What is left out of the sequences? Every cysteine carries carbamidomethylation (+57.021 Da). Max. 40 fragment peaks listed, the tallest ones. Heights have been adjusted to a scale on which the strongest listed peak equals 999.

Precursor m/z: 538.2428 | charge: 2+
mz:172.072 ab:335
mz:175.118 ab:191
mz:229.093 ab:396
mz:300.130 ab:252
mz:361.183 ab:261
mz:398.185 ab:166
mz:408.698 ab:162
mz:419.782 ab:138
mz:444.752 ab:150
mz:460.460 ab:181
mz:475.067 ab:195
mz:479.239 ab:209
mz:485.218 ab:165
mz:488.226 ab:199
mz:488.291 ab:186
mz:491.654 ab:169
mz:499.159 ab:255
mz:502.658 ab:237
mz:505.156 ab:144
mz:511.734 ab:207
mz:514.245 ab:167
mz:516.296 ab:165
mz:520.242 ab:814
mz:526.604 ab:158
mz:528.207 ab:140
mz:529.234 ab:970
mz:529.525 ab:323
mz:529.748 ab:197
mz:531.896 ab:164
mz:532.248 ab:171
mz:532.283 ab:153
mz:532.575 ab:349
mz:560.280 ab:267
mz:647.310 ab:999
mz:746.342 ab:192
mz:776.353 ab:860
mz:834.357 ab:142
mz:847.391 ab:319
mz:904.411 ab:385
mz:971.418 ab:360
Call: NGGAESAQGER - 99%
Mods: none | Calculated mass: 1074.4690 Da | Error: +1.9 ppm | Matched intensity: 46% | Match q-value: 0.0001 | Taxon: Toxoplasma gondii | Order not shown by the fragments: N1-G2, A7-Q8, G9-E10
Fragment matches:
y6: 647.310
p-H2O²⁺: 529.234
y7: 776.353
b3: 229.093
y9: 904.411
b2: 172.072
y8: 847.391
y5: 560.280
y3: 361.183
b4: 300.130
y1: 175.118

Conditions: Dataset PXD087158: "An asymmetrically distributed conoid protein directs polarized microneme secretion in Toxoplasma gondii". The sample originates from Toxoplasma gondii ME49. Protease for the digest: trypsin.